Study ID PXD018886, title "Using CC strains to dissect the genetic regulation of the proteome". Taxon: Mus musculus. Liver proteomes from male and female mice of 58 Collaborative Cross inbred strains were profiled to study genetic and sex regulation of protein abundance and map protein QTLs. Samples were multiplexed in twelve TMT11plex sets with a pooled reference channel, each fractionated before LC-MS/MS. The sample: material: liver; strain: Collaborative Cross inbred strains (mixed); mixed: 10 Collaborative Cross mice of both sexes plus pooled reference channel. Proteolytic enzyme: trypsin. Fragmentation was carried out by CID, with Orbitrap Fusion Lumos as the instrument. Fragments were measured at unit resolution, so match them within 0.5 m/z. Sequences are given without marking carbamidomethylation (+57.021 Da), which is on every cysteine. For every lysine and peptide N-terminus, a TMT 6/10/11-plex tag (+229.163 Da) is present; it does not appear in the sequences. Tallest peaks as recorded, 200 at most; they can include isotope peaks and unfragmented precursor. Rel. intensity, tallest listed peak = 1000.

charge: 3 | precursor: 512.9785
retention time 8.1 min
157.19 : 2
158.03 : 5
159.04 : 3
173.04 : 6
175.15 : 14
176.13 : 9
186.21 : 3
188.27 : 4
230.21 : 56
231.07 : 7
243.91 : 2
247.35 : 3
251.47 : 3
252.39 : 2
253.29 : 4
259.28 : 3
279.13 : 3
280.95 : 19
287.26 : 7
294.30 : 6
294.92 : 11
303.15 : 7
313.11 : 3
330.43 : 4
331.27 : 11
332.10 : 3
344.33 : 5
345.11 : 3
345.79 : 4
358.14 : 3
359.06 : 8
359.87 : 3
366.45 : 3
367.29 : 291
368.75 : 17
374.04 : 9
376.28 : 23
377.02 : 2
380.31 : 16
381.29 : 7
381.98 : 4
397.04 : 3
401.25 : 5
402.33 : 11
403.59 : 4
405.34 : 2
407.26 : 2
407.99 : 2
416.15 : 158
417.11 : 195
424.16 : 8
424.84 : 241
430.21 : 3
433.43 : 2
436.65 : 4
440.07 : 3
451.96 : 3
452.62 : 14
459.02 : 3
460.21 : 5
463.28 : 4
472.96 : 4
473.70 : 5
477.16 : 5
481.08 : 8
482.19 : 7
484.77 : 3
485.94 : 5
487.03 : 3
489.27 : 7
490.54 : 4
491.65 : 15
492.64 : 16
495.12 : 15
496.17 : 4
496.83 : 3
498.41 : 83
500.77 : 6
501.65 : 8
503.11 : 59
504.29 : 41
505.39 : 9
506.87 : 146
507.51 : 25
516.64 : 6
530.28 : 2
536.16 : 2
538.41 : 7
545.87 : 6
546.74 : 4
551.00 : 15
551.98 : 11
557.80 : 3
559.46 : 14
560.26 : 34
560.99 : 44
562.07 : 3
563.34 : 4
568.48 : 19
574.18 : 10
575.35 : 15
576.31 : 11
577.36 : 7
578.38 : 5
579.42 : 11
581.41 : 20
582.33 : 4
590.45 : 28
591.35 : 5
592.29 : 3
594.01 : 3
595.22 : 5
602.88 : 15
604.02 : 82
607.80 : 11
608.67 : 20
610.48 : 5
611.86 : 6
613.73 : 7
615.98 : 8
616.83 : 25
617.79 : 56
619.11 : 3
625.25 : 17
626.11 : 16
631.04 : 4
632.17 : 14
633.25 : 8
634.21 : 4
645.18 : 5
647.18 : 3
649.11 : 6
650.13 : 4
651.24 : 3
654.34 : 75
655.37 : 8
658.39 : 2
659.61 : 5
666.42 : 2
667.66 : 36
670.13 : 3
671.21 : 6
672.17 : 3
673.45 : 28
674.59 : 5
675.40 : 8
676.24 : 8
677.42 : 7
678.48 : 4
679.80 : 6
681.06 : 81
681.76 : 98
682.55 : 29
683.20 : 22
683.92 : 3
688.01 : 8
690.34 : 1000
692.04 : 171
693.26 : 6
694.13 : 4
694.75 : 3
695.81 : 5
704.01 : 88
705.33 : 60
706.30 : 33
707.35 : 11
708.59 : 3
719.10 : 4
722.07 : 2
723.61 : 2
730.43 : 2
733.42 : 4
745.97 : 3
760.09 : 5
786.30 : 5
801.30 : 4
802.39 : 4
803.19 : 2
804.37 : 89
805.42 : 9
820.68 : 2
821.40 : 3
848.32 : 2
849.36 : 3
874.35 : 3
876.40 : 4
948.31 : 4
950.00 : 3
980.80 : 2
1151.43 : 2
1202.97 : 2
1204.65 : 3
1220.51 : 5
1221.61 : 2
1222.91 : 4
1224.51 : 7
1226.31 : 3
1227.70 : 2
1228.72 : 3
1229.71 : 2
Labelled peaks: 367.29: y2++, 376.28: y1, 424.84: y3++, 503.11: b3, 581.41: b7++, 604.02: y7++, 804.37: b6, 805.42: b6 iso1
ID: TATADDKK - 0.80 or another sequence or form - 0.20